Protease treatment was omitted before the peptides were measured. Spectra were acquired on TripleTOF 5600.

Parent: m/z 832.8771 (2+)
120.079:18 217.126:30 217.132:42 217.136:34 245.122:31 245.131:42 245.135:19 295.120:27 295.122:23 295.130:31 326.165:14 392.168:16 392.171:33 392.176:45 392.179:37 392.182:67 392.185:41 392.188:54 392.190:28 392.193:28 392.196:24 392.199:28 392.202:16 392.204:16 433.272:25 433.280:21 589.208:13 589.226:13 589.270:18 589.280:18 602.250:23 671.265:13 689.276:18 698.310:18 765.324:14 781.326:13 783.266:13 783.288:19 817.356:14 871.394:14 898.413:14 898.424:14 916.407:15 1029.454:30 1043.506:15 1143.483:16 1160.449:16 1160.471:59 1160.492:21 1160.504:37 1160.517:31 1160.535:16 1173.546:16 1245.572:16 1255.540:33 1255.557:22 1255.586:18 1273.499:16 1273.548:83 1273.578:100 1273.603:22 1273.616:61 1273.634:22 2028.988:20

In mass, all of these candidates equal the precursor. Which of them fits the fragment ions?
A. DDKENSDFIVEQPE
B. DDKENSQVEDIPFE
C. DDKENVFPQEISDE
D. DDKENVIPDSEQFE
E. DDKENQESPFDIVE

B
b and y ions that find a matching peak: 3 for A, 7 for B, 2 for C, 2 for D and 1 for E.

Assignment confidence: confident, 99%
Fragment matches: {"1273.548": "b11", "392.182": "y3", "1160.471": "b10", "1255.540": "b11-18", "1160.517": "y10-17", "295.130": "y2", "602.250": "b5", "689.276": "b6", "120.079": "F immonium", "1245.572": "a11", "916.407": "b8", "671.265": "b6-18"}